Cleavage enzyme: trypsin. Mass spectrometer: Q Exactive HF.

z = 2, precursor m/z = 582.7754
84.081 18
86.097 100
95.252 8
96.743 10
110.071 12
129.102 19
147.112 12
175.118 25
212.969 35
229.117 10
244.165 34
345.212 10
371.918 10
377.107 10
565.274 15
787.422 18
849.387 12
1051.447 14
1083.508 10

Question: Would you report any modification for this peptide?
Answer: Yes; oxidation on M5.

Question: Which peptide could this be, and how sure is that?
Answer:
* LDSEM[Oxidation]DITPK, 99%

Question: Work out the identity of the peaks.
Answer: immonium L/I = 86.097, y(2) = 244.165, y(1)-H2O = 129.102, immonium K-NH3 = 84.081, y(9) = 1051.447, y(1) = 147.112, y(3) = 345.212, b(2) = 229.117

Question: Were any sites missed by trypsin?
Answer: The peptide contains none.

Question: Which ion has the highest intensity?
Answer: The peak at m/z 86.097 comes from immonium L/I, that is, the immonium ion of leucine or isoleucine.